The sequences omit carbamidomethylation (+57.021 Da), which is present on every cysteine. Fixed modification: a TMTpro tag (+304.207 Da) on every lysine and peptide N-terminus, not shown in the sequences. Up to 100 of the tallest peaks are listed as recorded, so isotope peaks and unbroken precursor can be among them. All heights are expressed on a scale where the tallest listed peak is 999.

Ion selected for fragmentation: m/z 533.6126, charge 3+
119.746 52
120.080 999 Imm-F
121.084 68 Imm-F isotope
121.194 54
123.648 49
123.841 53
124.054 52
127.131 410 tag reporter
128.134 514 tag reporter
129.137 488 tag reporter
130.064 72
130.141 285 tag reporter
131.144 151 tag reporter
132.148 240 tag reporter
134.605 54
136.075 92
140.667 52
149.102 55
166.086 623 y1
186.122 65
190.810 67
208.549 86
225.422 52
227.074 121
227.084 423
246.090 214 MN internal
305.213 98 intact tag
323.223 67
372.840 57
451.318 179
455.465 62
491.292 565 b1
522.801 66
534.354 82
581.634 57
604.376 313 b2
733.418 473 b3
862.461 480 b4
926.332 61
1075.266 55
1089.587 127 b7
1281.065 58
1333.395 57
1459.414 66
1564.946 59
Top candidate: WIEELGGMNVF
Reliability: 99%
Formula: C68[13C]7H112N14[15N]2O20S | Intensity explained: 72% | Bond coverage: 6 of 10 | Stretches of unproven order: L5-G7, M8-V10

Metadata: Protein digestion was performed with trypsin. Mass spectrometer used: Orbitrap Exploris 480. Peaks come from MaxQuant's processed lists, in which most multiply charged fragments are given as 1+.